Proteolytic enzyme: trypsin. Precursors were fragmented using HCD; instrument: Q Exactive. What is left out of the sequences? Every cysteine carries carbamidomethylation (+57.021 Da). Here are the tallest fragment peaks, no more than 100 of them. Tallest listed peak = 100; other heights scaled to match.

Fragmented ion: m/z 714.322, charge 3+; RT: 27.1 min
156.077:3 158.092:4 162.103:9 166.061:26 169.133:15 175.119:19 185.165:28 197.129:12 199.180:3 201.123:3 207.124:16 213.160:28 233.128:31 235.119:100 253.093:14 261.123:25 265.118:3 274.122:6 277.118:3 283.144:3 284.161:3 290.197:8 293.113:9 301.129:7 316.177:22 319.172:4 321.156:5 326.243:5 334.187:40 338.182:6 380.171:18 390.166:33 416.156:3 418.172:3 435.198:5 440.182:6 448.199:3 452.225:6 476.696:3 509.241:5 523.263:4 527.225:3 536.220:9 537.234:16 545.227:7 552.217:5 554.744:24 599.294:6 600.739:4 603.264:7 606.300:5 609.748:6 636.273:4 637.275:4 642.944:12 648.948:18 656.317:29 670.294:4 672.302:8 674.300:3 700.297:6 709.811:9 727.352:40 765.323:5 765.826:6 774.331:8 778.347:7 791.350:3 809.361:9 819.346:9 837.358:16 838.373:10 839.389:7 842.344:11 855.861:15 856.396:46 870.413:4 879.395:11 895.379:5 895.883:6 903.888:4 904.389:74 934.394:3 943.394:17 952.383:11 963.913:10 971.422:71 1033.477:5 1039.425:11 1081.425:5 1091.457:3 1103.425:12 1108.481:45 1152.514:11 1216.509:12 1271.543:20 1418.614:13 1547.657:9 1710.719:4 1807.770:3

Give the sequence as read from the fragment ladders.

With m/z 714.322 and charge 3+, the precursor has a neutral mass of 2139.944 Da.

y series, C-terminal end first, starting from the mass of water plus a proton (19.018):
y1 175.119: +156.101 = R
y2 338.182: +163.063 = Y
y3 452.225: +114.043 = N
y4 599.294: +147.069 = F
y5 656.317: +57.023 = G
y6 727.352: +71.035 = A
y7 856.396: +129.044 = E
y8 971.422: +115.026 = D
y9 1108.481: +137.059 = H
y10 1271.543: +163.062 = Y
y11 1418.614: +147.071 = F
y12 1547.657: +129.043 = E
y13 1710.719: +163.062 = Y
y14 1807.770: +97.051 = P
Intact peptide (MH+) less the final y ion: 333.18 = a gap of unknown composition

b ions: N-terminus first, starting mass one proton (1.007):
b2 197.129: +196.122 = possibly P + V
b3 334.187: +137.058 = H
b? 870.413: +536.226 = a gap of unknown composition
b? 1033.477: +163.064 = Y

Combined: [196.122 Da]HPYEFYHDEAGFNYR. These steps give only the mass of each gap.

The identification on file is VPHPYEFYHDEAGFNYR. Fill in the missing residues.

VP accounts for the 196.122 gap (calc. 196.121).
Total: 2139.944 Da calculated, 2139.944 Da from the precursor.

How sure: very high
Marked peaks: 158.092 (y1-17); 169.133 (a2); 175.119 (y1); 197.129 (b2); 207.124 (int(PH-28)); 233.128 (int(PY-28)); 235.119 (int(PH)); 253.093 (int(HD)); 261.123 (int(PY)); 265.118 (int(YE-28)); 277.118 (int(EF)); 293.113 (int(YE)); 301.129 (int(YH)); 316.177 (b3-18); 321.156 (y2-17); 334.187 (b3); 338.182 (y2); 390.166 (int(PYE)); 416.156 (int(YHD)); 435.198 (y3-17); 440.182 (int(YEF)); 448.199 (int(FYH)); 452.225 (y3); 527.225 (int(HPYE)); 537.234 (int(PYEF)); 554.744 (y9^2); 599.294 (y4); 603.264 (y14^3); 636.273 (y10^2); 648.948 (y15^3); 656.317 (y5); 700.297 (int(PYEFY)); 709.811 (y11^2); 727.352 (y6); 765.323 (y12-18^2); 765.826 (y12-17^2); 774.331 (y12^2); 837.358 (int(PYEFYH)); 855.861 (y13^2); 856.396 (y7); 870.413 (b7); 895.379 (y14-18^2); 895.883 (y14-17^2); 904.389 (y14^2); 963.913 (y15-18^2); 971.422 (y8); 1033.477 (b8); 1091.457 (y9-17); 1108.481 (y9); 1271.543 (y10); 1418.614 (y11); 1547.657 (y12); 1710.719 (y13); 1807.770 (y14)
Probable second peptide in the scan: VILCTGDM(+15.99)GFGSR, 2+, precursor 714.83. Ions: 213.160 (b2); 319.172 (y3); 326.243 (b3); 523.263 (y5); 670.294 (y6); 842.344 (y8); 943.394 (y9); 1103.425 (y10); 1216.509 (y11)